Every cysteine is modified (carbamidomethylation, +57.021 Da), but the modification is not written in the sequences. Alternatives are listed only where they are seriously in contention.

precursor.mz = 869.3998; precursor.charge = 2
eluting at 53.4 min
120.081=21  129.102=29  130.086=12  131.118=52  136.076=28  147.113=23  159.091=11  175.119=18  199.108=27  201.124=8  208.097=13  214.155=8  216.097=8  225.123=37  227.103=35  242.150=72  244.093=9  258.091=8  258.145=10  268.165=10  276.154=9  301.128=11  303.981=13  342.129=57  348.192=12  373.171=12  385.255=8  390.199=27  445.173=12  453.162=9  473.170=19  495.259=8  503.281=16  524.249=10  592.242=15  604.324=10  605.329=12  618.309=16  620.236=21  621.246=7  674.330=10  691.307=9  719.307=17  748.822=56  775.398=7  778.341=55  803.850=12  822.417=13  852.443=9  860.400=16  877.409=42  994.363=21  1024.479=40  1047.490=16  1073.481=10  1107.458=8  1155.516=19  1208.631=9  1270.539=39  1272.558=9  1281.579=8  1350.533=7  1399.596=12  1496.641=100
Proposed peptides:
  IQPEDMFVCDINEK: 0.99
Formula: C74H116N18O26S2 | Calculated mass: 1736.7750 Da | Explained intensity: 67% | Bond coverage: 12 of 13 | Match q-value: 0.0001 | Protein match: Methylthioribulose-1-phosphate dehydratase (APIP, Q96GX9) | Organism: Homo sapiens | Neutral mass: 1736.785 Da
Fragment matches: immonium F = 120.081, y1-18 = 129.102, y1-17 = 130.086, y1 = 147.113, PE-28 internal = 199.108, a2 = 214.155, NE-28 internal = 216.097, b2-17 = 225.123, PE internal = 227.103, b2 = 242.150, NE internal = 244.093, y2-18 = 258.145, y2 = 276.154, PED internal = 342.129, y3-17 = 373.171, y3 = 390.199, PEDM internal = 473.170, y4 = 503.281, y5 = 618.309, PEDMF internal = 620.236, PEDMFV internal = 719.307, y12^2+ = 748.822, y6 = 778.341, y13-18^2+ = 803.850, y7 = 877.409, y8 = 1024.479, y9 = 1155.516, y10 = 1270.539, y11 = 1399.596, y12 = 1496.641

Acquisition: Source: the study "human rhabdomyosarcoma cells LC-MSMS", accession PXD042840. The material is from Homo sapiens. The sample: strain: RD cell line; EV-A71 strain H; material: cells; medium: DMEM with 2% FBS; treatment: EV-A71 infection + Pien Tze Huang; dose: 20 µg/mL Pien Tze Huang; MOI 0.01; time: 24 h. The protein sample was treated with trypsin for digestion. Spectra were recorded on Q Exactive HF using HCD fragmentation.